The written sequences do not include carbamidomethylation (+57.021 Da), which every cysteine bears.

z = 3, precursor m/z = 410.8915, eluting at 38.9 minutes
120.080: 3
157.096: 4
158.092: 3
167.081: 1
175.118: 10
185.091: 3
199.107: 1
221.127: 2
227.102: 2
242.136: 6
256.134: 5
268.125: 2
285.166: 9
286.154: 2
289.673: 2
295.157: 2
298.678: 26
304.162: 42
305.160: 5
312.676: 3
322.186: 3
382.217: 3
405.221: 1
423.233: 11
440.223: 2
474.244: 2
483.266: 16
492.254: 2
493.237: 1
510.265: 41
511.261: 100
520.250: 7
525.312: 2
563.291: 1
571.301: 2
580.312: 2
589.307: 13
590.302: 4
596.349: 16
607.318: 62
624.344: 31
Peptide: AGRPEIPSTFR - 99%
Elemental formula: C54H87N17O16
Precursor error: +0.8 ppm
Explained intensity: 88%
What each peak is:
| m/z | ion |
|---|---|
| 175.12 | y1 |
| 322.19 | y2 |
| 423.23 | y3 |
| 510.27 | y4 |
| 607.32 | y5 |
| 304.16 | y5++ |
| 580.31 | y10++ |
| 285.17 | b3 |
| 382.22 | b4 |
| 511.26 | b5 |
| 256.13 | b5++ |
| 624.34 | b6 |
| 312.68 | b6++ |
| 158.09 | y1-NH3 |
| 305.16 | y2-NH3 |
| 405.22 | y3-H2O |
| 492.25 | y4-H2O |
| 493.24 | y4-NH3 |
| 589.31 | y5-H2O |
| 295.16 | y5-H2O++ |
| 571.30 | y10-H2O++ |
| 483.27 | a5 |
| 596.35 | a6 |
| 157.10 | int. PS-CO |
| 167.08 | int. PS-H2O |
| 185.09 | int. PS |
| 199.11 | int. PE-CO |
| 227.10 | int. PE |
| 440.22 | int. GRPE |
| 120.08 | imm(F) |

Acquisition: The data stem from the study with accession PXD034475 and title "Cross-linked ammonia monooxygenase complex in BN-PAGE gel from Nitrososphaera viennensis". Biological source: Nitrososphaera viennensis EN76. Protein digestion was performed with trypsin. MS/MS on Q Exactive HF, fragmentation by HCD.